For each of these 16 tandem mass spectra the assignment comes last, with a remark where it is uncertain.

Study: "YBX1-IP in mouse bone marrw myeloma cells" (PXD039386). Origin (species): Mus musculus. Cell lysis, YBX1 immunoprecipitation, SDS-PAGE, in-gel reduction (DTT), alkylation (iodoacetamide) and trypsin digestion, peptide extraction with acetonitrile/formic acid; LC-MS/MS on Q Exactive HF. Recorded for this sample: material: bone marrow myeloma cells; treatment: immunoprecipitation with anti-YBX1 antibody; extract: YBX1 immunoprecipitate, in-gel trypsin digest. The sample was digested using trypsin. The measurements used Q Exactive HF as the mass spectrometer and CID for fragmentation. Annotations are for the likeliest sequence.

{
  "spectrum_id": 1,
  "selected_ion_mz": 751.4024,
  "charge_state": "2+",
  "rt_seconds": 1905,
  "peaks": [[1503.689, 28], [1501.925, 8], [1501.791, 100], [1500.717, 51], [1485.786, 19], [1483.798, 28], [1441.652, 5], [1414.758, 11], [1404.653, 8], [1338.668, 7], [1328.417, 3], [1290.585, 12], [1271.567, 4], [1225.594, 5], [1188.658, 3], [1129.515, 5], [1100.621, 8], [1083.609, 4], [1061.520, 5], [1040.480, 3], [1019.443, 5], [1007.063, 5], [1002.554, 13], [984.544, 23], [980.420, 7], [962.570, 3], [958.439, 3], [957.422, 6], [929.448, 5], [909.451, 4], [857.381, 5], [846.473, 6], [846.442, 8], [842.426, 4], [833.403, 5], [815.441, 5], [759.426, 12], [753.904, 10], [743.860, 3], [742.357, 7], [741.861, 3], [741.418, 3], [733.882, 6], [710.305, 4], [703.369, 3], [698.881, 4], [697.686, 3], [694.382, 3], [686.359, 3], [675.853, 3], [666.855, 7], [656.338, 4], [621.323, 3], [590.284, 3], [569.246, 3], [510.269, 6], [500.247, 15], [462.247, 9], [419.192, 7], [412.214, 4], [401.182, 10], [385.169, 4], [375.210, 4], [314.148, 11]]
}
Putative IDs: unassigned
Observed mass: 1500.790 Da

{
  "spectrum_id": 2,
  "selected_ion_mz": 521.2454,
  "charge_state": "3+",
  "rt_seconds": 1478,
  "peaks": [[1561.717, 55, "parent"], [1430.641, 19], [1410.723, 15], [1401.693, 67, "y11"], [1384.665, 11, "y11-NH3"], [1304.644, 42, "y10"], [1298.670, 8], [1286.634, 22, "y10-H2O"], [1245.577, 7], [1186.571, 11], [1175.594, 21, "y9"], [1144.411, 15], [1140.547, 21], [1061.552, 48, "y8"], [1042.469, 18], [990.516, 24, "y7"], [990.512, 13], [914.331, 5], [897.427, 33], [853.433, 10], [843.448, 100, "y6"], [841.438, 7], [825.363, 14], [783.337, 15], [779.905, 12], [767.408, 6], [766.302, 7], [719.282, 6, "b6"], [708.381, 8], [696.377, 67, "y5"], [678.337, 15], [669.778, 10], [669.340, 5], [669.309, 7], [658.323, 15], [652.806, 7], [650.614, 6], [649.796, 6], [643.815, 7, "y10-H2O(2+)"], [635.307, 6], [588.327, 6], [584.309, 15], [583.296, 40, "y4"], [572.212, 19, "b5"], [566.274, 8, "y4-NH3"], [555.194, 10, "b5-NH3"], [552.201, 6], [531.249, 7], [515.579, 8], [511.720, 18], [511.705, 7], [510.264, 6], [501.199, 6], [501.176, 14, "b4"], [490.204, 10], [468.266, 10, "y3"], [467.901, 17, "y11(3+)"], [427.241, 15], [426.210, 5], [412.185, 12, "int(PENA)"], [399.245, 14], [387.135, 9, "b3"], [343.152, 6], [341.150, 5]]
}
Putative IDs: {"C[Carbamidomethyl]PENAFFLDH[Carbamidomethyl]VR": "medium, 70%"}
Observed mass: 1560.714 Da

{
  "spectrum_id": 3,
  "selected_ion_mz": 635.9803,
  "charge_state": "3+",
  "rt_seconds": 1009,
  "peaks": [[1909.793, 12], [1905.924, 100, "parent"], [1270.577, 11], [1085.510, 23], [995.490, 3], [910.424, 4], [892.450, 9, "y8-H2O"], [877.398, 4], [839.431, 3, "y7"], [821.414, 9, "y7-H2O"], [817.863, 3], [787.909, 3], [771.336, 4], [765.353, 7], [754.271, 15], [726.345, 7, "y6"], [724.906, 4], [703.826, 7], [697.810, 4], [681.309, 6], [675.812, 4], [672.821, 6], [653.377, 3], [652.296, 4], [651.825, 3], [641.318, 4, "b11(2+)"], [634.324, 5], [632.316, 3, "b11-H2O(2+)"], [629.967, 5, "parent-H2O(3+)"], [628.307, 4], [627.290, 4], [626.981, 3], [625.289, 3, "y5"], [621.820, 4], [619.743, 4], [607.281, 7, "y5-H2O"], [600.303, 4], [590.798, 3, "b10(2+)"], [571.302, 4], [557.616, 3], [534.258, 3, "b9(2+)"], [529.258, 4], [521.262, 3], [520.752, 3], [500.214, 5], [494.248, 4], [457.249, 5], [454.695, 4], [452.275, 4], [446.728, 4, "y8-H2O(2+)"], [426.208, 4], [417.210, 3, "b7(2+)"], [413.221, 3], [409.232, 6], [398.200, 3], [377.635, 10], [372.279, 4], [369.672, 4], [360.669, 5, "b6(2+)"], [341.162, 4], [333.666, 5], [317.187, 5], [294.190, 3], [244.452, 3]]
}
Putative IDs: {"HEMPPQIYAITDTAYR": "low, 40%"}
Observed mass: 1904.919 Da

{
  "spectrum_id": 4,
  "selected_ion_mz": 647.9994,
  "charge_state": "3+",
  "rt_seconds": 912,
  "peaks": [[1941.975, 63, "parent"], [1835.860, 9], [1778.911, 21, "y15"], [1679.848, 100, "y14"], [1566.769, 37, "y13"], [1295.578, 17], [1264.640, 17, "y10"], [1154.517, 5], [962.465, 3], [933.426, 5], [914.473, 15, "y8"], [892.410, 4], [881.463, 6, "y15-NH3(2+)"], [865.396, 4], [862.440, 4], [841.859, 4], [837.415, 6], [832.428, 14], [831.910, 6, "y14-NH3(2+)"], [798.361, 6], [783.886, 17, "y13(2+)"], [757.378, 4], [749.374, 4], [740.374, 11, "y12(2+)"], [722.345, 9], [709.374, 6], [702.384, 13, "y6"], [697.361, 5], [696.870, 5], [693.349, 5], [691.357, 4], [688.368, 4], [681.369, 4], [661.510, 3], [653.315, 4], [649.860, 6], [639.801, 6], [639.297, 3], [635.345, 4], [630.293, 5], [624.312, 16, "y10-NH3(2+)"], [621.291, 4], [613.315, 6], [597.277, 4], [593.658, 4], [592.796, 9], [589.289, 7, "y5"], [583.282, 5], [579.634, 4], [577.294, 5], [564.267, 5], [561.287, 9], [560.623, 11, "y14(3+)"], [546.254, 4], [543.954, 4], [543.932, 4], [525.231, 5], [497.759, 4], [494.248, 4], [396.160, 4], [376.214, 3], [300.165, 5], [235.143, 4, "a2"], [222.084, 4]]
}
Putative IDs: {"YVLSSQH[Carbamidomethyl]RPDISPTER": "medium, 70%"}
Observed mass: 1940.976 Da

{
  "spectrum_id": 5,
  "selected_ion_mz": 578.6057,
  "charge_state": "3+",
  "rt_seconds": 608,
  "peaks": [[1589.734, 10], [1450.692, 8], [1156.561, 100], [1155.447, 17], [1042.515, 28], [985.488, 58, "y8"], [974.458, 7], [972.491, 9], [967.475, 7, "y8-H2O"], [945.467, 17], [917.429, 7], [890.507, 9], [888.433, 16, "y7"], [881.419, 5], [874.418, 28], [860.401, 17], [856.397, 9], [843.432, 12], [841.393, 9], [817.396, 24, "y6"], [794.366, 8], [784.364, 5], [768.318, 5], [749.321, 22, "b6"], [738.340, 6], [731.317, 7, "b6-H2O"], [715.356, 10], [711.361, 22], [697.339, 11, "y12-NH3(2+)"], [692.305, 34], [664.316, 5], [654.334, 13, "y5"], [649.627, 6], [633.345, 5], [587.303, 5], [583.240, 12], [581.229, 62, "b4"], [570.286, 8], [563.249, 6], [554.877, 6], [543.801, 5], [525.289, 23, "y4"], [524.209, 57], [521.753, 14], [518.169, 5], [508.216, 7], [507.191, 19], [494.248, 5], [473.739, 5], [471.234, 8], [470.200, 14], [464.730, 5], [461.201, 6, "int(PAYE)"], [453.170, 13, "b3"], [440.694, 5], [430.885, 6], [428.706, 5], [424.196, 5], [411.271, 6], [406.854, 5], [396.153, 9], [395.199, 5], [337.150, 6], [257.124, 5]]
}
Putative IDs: {"[Carbamidomethyl]-HEEQPAPAYEVHNR": "very low, 30%", "H[Carbamidomethyl]EEQPAPAYEVHNR": "very low, 15%", "HEEQPAPAYE[Carbamidomethyl]VHNR": "very low, 10%", "HE[Carbamidomethyl]EQPAPAYEVHNR": "very low, 5%"}
Observed mass: 1732.795 Da

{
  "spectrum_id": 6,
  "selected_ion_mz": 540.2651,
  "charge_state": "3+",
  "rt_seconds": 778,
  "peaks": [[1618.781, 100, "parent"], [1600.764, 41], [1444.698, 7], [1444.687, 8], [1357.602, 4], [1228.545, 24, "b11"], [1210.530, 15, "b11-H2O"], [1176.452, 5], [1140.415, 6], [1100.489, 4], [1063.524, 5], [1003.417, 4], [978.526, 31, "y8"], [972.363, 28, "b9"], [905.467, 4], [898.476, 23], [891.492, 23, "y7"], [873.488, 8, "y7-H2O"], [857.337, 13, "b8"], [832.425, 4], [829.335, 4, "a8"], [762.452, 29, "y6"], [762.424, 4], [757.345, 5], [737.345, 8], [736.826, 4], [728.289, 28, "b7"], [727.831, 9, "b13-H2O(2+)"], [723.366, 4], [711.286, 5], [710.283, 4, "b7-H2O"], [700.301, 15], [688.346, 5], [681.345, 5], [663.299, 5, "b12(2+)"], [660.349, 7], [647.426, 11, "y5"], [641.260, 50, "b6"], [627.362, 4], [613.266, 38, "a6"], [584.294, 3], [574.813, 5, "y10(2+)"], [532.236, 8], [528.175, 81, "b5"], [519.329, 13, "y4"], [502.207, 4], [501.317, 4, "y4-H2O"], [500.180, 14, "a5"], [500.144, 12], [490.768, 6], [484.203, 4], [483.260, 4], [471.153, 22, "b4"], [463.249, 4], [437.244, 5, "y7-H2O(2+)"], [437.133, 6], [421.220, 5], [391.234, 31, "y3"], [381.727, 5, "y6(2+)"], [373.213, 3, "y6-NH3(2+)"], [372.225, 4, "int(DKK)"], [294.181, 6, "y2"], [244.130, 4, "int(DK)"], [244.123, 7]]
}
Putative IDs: {"M[Oxidation]PED[Dehydrated]GLSEDKKPFK": "low, 50%", "M[Oxidation]PE[Dehydrated]DGLSEDKKPFK": "very low, 35%"}
Protein: Caldesmon 1 (Cald1, E9QA15) | Observed mass: 1617.773 Da

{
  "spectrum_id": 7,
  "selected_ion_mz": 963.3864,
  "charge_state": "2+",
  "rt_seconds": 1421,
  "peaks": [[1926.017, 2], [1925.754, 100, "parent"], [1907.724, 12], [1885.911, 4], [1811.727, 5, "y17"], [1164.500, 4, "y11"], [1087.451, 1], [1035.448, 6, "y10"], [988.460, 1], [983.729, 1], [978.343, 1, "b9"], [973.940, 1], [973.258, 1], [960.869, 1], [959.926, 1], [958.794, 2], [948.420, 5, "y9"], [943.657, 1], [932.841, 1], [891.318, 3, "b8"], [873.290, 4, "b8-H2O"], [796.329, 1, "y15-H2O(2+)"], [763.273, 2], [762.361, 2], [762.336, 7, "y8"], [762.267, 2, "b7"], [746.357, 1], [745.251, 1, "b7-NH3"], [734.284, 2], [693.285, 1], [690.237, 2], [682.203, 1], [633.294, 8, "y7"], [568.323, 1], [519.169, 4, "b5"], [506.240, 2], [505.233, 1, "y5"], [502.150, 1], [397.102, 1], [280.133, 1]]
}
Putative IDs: {"NSN[Deamidated]SDGWESWEGASGEGR": "medium, 70%", "N[Deamidated]SNSDGWESWEGASGEGR": "very low, 15%"}
Protein: ADP-ribosylation factor GTPase-activating protein 1 (Arfgap1, Q9EPJ9) | Observed mass: 1924.758 Da

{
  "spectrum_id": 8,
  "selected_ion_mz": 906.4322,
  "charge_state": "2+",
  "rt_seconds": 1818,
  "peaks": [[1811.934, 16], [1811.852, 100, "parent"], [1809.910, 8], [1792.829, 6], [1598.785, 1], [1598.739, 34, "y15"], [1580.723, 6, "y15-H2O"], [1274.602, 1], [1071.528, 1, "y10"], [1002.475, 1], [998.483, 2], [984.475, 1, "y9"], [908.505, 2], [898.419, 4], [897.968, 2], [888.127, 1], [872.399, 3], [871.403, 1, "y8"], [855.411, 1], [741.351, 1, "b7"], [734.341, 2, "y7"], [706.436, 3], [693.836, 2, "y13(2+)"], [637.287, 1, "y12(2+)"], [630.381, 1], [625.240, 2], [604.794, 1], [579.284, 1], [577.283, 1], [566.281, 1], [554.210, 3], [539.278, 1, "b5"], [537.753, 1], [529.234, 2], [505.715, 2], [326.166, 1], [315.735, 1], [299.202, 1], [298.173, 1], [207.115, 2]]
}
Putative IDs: {"NVPDLSDSIHSANASER": "fairly high, 90%"}
PTMs: none | Protein: Tight junction protein 1 (Tjp1, P39447) | Observed mass: 1810.850 Da | Order not fixed by the main ion series: N1-V2, P3-D4, S6-D7, S11-R17

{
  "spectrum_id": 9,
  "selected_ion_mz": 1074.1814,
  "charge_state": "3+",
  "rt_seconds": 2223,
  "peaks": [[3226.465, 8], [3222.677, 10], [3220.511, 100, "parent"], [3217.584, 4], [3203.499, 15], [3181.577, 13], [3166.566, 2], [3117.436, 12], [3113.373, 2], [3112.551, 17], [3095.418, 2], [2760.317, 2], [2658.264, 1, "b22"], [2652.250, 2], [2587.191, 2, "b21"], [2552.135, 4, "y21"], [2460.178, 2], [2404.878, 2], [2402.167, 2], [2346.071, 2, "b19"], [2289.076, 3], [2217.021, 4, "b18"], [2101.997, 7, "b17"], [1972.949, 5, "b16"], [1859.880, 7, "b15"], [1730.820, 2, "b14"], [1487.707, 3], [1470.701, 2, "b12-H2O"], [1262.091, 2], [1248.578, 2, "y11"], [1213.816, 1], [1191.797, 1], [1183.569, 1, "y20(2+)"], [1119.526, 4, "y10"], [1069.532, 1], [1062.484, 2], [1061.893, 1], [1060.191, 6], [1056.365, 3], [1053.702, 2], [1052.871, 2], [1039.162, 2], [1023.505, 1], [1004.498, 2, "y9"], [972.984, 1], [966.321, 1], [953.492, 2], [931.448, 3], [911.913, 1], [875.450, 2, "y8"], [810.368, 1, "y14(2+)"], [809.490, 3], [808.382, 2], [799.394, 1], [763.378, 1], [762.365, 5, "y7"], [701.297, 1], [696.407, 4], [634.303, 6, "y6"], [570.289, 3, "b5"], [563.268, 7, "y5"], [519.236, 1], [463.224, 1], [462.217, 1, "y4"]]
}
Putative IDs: {"ALEQQVE[Carbamidomethyl]EM[Oxidation]KTQLEELEDELQATEDAK": "very low, 35%", "ALEQQVEEM[Oxidation]K[Carbamidomethyl]TQLEELEDELQATEDAK": "very low, 20%", "ALEQQVEE[Carbamidomethyl]M[Oxidation]KTQLEELEDELQATEDAK": "very low, 10%"}
Observed mass: 3219.522 Da

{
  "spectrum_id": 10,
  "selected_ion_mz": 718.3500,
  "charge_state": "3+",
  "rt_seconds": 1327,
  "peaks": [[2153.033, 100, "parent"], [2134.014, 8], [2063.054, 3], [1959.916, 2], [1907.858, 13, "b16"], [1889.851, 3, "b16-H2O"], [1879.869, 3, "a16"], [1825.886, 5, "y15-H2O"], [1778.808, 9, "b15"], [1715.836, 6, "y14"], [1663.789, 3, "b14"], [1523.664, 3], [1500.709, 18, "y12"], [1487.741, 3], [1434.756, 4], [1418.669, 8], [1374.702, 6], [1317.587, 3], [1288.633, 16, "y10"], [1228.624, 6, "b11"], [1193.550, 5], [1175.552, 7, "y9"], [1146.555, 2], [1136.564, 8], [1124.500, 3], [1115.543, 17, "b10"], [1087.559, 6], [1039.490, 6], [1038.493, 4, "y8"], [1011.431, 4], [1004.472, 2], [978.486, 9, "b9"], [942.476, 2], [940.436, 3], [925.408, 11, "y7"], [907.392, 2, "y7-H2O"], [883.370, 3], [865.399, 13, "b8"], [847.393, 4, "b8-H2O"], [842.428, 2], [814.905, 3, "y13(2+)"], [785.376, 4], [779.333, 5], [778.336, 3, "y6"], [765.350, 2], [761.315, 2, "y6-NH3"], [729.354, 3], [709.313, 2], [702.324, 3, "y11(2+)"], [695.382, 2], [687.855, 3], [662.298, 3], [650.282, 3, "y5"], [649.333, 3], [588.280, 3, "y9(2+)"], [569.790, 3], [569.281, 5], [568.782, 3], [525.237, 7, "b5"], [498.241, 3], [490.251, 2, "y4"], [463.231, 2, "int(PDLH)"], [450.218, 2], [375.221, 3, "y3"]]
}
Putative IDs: {"[Glu->pyro-Glu]-EPTQSKPDLHLFQC[Carbamidomethyl]DEVK": "medium, 70%"}
Observed mass: 2152.028 Da

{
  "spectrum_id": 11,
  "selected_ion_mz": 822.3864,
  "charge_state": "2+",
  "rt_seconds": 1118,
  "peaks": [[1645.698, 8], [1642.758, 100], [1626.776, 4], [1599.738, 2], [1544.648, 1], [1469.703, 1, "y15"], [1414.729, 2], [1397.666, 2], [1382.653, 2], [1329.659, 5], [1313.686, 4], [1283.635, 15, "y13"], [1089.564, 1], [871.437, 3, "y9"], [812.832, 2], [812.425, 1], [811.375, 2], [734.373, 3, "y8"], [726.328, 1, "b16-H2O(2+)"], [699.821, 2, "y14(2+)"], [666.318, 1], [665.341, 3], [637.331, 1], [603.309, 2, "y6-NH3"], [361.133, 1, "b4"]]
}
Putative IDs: {"SSADPVSEHGGSTSAVR": "fairly high, 90%"}
PTMs: none | Protein: 182 kDa tankyrase-1-binding protein (Tnks1bp1, P58871) | Observed mass: 1642.758 Da | Order not fixed by the main ion series: P5-E8, G10-R17

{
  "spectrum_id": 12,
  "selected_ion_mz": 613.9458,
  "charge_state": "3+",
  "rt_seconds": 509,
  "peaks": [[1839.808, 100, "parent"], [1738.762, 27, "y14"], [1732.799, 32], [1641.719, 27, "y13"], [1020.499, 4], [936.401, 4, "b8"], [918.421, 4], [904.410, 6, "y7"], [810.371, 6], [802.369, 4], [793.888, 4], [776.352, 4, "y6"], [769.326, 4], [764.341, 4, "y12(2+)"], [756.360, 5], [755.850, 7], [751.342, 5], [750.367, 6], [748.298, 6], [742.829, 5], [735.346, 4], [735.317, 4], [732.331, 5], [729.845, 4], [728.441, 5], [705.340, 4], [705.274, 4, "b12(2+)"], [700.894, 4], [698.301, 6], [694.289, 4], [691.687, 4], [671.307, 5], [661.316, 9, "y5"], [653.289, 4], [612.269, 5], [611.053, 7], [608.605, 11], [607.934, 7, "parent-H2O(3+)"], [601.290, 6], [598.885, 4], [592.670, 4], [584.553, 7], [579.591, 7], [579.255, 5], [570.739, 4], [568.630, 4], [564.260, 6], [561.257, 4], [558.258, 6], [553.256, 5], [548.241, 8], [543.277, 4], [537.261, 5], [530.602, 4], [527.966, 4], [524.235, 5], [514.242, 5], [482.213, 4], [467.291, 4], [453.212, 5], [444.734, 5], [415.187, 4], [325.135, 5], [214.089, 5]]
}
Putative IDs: {"TPNEEIDHQN[Deamidated]DDQRK": "medium, 80%", "TPNEEIDHQNDDQR[Deamidated]K": "very low, 10%"}
Protein: Dedicator of cytokinesis protein 7 (Dock7, Q8R1A4) | Observed mass: 1838.816 Da

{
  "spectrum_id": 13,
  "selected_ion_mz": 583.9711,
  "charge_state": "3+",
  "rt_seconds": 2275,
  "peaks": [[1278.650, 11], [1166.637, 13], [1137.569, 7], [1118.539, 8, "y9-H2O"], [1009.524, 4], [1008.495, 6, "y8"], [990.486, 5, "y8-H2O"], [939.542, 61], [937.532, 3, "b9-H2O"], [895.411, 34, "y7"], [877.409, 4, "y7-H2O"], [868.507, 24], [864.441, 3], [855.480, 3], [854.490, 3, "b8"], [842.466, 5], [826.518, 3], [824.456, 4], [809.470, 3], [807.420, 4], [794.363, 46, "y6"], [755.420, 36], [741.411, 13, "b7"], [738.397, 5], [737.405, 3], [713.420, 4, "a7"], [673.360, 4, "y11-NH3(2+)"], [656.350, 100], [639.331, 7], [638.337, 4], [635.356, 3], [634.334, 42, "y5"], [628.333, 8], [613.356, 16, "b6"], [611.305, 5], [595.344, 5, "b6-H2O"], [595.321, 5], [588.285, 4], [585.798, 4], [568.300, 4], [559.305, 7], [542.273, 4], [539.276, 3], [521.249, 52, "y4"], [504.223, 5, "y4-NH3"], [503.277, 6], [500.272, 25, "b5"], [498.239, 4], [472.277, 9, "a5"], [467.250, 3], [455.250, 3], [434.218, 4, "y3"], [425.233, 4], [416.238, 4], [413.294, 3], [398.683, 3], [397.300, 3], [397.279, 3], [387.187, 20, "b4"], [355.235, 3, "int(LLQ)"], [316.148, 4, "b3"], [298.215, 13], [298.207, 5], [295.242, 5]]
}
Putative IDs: {"ISDALLQLTC[Carbamidomethyl]ISC[Carbamidomethyl]VR isolated at M+1": "high, 99%"}
PTMs: carbamidomethylation on C10 and carbamidomethylation on C13 | Protein: Inverted formin-2 (Inf2, Q0GNC1) | Observed mass: 1748.891 Da (M+1 peak) | Order not fixed by the main ion series: I1-D3, C13-R15

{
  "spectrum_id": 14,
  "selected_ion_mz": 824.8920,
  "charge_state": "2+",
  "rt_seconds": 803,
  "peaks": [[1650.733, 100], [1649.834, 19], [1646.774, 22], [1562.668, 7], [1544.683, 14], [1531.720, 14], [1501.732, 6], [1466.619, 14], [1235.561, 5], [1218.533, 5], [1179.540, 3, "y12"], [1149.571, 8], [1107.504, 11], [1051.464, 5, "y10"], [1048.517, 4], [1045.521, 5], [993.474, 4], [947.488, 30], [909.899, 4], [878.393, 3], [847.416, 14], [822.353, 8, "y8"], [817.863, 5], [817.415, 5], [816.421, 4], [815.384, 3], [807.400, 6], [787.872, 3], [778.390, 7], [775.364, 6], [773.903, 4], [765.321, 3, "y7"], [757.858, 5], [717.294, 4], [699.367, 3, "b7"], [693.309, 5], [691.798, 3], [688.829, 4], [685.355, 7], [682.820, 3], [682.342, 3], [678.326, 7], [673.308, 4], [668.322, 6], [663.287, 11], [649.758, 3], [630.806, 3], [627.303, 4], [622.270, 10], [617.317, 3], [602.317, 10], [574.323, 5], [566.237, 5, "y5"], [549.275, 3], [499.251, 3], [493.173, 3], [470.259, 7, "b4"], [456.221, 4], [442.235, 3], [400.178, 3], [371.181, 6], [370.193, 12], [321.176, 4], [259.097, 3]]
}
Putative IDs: {"[Carbamidomethyl]-VDVVGATQGQAGSC[Carbamidomethyl]SR": "very low, 30%", "VD[Carbamidomethyl]VVGATQGQAGSC[Carbamidomethyl]SR": "very low, 5%"}
Observed mass: 1647.769 Da

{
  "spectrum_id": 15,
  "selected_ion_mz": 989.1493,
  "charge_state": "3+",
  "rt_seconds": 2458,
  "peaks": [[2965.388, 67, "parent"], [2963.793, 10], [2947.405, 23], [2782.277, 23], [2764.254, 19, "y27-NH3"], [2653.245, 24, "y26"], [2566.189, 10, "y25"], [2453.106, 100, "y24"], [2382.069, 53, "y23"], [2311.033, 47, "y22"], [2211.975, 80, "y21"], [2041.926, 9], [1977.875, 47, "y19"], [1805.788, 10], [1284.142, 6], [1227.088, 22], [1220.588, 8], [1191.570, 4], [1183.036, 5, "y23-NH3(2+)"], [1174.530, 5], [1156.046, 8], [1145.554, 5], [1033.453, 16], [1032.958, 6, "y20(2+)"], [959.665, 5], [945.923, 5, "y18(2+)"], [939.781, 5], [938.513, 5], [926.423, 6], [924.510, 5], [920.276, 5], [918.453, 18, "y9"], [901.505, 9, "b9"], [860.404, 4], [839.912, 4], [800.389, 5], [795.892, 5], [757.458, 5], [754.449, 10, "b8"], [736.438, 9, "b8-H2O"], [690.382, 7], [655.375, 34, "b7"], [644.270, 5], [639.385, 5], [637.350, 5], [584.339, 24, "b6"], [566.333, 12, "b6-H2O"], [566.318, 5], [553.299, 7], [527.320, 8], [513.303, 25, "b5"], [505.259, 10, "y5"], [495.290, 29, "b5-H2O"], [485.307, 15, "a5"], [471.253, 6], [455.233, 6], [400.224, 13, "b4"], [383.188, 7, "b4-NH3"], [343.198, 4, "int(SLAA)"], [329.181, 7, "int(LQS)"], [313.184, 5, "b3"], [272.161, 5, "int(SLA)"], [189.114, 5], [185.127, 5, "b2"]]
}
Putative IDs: {"ALQSLAAVFSSSGYQGETDLNDAITEAGK with a sodium ion in place of a proton (+21.982 Da) (unlocalised)": "low, 40%"}
Observed mass: 2964.426 Da

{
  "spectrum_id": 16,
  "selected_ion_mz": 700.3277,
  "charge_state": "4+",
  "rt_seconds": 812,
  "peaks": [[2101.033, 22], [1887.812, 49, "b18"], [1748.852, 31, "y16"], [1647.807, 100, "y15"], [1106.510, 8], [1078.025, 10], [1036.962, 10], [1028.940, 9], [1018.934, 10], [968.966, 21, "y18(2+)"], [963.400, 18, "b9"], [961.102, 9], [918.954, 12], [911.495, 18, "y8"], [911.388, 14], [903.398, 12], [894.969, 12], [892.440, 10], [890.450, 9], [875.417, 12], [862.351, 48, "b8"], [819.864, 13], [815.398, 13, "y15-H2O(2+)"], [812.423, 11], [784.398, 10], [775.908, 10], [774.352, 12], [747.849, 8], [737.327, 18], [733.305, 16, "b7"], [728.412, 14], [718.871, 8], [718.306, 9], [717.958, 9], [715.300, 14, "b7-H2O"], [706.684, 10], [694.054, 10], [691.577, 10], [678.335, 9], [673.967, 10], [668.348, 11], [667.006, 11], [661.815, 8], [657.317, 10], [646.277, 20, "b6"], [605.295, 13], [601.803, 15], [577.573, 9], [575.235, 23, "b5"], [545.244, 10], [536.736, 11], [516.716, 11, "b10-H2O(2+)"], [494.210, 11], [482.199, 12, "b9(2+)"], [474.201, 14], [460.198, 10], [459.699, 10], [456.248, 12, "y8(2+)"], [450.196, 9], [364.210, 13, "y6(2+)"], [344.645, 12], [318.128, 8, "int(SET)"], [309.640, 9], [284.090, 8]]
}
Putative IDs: {"SRDESASETSTPSEH[Carbamidomethyl]SAAPSPQVEVR": "very low, 30%", "SRDESASETSTPSE[Carbamidomethyl]HSAAPSPQVEVR": "very low, 10%"}
Observed mass: 2797.282 Da